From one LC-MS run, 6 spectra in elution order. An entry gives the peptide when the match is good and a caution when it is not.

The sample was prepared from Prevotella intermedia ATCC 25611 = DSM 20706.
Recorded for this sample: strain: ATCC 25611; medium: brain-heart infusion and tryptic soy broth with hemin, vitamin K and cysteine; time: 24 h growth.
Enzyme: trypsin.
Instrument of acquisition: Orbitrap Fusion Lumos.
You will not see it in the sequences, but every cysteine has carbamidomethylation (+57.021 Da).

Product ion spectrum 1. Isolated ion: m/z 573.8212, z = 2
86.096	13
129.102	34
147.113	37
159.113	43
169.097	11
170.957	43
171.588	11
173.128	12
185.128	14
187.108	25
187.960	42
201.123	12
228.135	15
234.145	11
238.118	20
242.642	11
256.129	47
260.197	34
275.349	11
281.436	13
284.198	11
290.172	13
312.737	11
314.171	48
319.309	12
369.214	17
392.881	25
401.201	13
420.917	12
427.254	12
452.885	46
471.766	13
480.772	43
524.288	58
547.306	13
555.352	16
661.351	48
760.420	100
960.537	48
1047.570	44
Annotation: imm(L/I) (86.10), y1-H2O+ (129.10), y1+ (147.11), a2+ (159.11), b2-H2O+ (169.10), internal-SI-CO (173.13), b2+ (187.11), internal-SI (201.12), b3-H2O+ (256.13), y2+ (290.17), b4-H2O+ (369.21), y3-H2O+ (401.20), y8-H2O++ (471.77), y8++ (480.77), y9++ (524.29), y4+ (547.31), y5+ (661.35), y6+ (760.42), y8+ (960.54), y9+ (1047.57)
Proposed peptide: VSSIVNKEE[Methyl]K, probability 85%

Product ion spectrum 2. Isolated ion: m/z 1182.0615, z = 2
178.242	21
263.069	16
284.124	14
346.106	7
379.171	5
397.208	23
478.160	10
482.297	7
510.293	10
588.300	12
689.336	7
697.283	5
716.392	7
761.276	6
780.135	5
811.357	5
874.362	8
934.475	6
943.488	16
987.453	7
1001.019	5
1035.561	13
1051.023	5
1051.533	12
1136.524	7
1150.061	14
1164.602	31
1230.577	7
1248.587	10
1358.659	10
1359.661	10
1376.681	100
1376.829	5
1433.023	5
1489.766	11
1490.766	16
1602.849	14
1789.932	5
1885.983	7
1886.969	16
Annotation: b2+ (263.07), internal-PGE (284.12), b3-H2O+ (346.11), internal-PGEL (397.21), b4+ (478.16), internal-PGELI (510.29), b7-CH4SO+ (697.28), b7+ (761.28), b8+ (874.36), y17-H2O++ (934.48), y17++ (943.49), b9+ (987.45), y19++ (1051.02), y19++ isotope (1051.53), precursor-CH4SO++ (1150.06), y12-H2O+ (1358.66), y12-NH3+ (1359.66), y12+ (1376.68), y13+ (1489.77), y13+ isotope (1490.77), y14+ (1602.85)
Proposed peptide: M[Oxidation]DTNPGELIPEEYRKP[Oxidation]GEGAK, probability 35%

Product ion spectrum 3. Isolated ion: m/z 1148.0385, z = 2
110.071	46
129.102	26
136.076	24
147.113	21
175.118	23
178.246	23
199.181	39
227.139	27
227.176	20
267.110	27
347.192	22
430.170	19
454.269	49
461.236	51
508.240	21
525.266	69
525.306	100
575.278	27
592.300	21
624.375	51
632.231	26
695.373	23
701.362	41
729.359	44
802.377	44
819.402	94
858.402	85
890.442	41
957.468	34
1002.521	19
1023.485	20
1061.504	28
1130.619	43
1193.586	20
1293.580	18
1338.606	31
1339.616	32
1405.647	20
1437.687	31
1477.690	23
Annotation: imm(H) (110.07), y1-H2O+ (129.10), imm(Y) (136.08), y1+ (147.11), a2+ (199.18), b2+ (227.18), internal-HE (267.11), y3+ (347.19), internal-YHE (430.17), y4+ (461.24), y5+ (575.28), b5+ (592.30), a6+ (701.36), b6+ (729.36), y7-NH3+ (802.38), y7+ (819.40), b7+ (858.40), y8+ (890.44), b8+ (957.47), y10+ (1061.50), y13+ (1338.61), y13+ isotope (1339.62), b13+ (1405.65), y14+ (1437.69)
Proposed peptide: LISDYHEVGGYGNAPFNNGE[Methyl]K, probability 90%

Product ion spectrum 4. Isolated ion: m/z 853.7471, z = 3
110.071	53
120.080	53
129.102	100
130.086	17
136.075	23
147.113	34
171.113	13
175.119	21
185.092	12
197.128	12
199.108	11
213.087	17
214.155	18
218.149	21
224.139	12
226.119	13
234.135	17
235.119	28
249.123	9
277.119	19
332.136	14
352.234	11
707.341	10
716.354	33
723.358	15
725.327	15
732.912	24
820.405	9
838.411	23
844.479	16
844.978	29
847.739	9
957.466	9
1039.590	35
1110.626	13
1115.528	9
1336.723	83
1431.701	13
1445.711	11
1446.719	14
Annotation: imm(H) (110.07), imm(F) (120.08), y1-H2O+ (129.10), y1-NH3+ (130.09), y1+ (147.11), y2+ (218.15), b2+ (235.12), b3-H2O+ (332.14), y12++ (723.36), b6+ (725.33), b7-H2O+ (820.41), b7+ (838.41), precursor-H2O+++ (847.74), y12+ (1445.71), y12+ isotope (1446.72)
Proposed peptide: HPDVFELFEPTEDEKKE[Methyl]QEAK, probability 5% or HPDVFELFEPTEDEKKEQE[Methyl]AK, probability 5% or HPDVFELFEPTE[Methyl]DEKKEQEAK, probability 5% or HPDVFELFEPTEDE[Methyl]KKEQEAK, probability 5%
Localization is not certain.

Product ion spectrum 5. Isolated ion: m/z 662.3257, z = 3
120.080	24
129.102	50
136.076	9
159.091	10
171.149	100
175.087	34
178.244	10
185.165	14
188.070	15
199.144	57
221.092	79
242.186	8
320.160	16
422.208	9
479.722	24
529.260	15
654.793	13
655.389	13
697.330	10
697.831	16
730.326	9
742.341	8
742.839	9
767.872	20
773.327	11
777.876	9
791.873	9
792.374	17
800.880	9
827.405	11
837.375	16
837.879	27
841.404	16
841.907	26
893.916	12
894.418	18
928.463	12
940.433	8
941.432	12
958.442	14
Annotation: imm(F) (120.08), imm(W) (159.09), a2+ (171.15), b2+ (199.14), b11++ (654.79), b13++ (767.87), y13++ (837.38), y13++ isotope (837.88), b14++ (841.40), b14++ isotope (841.91), y14++ (893.92), y14++ isotope (894.42), b8+ (928.46), y7-H2O+ (940.43), y7+ (958.44)
Proposed peptide: VVIKDEEDVDQILFVW plus a potassium ion in place of a proton (+37.956 Da), site not determined, probability 40%

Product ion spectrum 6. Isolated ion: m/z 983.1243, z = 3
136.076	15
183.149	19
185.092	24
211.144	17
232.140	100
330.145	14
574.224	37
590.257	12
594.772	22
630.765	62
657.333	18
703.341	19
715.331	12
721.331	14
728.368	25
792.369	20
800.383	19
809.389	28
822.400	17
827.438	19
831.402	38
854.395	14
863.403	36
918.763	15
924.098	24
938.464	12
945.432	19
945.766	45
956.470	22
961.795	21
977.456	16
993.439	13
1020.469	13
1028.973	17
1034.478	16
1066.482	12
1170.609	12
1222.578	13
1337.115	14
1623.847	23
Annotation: nothing assigned
Proposed peptide: no reliable match